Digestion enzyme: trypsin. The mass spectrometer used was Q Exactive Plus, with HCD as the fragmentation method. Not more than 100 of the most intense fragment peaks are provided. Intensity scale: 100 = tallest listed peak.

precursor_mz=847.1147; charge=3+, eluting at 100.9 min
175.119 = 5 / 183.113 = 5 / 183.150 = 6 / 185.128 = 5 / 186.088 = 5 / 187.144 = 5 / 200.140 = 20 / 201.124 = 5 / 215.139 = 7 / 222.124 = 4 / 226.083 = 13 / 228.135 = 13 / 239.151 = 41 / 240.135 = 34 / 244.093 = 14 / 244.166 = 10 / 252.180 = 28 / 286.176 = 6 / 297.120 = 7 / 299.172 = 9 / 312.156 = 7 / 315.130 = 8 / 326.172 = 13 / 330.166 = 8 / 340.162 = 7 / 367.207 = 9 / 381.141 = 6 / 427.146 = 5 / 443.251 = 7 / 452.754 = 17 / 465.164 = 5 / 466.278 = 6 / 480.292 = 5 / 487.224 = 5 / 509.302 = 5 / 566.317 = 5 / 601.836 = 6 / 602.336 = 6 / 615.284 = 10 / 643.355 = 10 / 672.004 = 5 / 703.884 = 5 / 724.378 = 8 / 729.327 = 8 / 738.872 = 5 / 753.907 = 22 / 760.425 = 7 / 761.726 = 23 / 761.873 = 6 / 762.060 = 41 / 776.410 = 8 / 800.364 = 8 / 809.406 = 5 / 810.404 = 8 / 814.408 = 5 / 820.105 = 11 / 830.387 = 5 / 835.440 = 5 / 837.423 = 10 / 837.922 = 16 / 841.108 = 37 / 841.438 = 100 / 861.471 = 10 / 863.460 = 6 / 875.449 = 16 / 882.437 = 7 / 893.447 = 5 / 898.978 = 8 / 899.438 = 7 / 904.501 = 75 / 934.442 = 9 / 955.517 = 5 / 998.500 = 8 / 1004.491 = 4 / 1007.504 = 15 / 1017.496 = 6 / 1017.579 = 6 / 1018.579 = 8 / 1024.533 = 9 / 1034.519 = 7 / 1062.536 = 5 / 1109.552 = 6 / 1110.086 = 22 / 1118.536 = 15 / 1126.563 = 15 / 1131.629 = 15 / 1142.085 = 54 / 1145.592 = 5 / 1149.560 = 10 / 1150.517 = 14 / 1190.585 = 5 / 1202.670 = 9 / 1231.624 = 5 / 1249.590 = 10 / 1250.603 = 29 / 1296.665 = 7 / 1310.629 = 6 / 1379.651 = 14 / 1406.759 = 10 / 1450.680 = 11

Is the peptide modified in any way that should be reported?
Yes. Reportable: oxidation on M4.

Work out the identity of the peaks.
[(466.278, "y(3) +YRK"), (904.501, "y(7)"), (452.754, "y(7)++"), (1017.579, "y(8) +L"), (509.302, "y(8)++"), (1131.629, "y(9) +N"), (566.317, "y(9)++"), (1202.670, "y(10) +A"), (601.836, "y(10)++"), (1406.759, "y(12) +GF"), (703.884, "y(12)++"), (863.460, "y(15)++ +GYV"), (898.978, "y(16)++ +A"), (955.517, "y(17)++ +I"), (1142.085, "y(20)++ +PM[Oxidation]E"), (761.726, "y(20)+++"), (814.408, "b(7)"), (1190.585, "b(11)"), (761.873, "b(14)++ +FAN"), (1110.086, "y(20)-CH4SO++"), (239.151, "b(2)-H2O"), (240.135, "b(2)-NH3"), (809.406, "b(15)-H2O++"), (841.108, "prec-H2O+++"), (841.438, "prec-NH3+++"), (299.172, "internal ANL"), (340.162, "internal PNQ"), (487.224, "internal PM[Oxidation]EI"), (602.336, "y(10)++ isotope"), (762.060, "y(20)+++ isotope")]

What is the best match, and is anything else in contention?
QKPM[Oxidation]EIAGYVGFANLPNQVYRK
Confidence: 99%
Competing matches: none found
Looks chimeric with: GMPLGIQVVANPNNDR (2+, m/z 847.94): y(1) 175.119, y(5) 615.284, y(6) 729.327, y(7) 800.364, y(8) 899.438, y(9) 998.500, y(10) 1126.563, y(12) 1296.665